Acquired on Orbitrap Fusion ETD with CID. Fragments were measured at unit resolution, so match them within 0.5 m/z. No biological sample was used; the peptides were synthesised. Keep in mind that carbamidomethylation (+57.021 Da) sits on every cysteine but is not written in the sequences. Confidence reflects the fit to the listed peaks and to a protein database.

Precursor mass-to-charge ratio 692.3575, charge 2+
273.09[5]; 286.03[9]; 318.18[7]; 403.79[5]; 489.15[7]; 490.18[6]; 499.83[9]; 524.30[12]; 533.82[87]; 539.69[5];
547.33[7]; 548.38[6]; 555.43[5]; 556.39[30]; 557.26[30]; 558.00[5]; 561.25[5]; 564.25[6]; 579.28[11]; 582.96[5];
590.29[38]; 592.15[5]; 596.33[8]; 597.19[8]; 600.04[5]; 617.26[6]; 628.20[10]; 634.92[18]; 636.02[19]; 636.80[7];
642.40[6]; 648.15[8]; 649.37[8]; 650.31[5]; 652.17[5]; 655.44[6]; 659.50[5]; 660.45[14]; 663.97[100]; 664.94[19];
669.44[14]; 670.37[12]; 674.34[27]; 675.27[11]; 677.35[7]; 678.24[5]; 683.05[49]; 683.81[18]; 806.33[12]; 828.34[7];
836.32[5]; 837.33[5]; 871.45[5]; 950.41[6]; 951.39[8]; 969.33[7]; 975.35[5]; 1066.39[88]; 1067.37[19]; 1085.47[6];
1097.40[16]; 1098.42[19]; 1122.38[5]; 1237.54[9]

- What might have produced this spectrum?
  GFLPYHIFFDK (confidence 0.99)

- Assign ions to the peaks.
  b3: 318.18
y6 2+: 403.79
y8 2+: 533.82
y4: 556.39
y9 2+: 590.29
y10 2+: 663.97
y5: 669.44
parent-H2O 2+: 683.05
y6: 806.33
b7: 828.34
y7-H2O: 951.39
y7: 969.33
b8: 975.35
y8: 1066.39
y8 iso1: 1067.37
b9: 1122.38
b10: 1237.54

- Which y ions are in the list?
  y4, y5, y6, y7, y8, y9 and y10.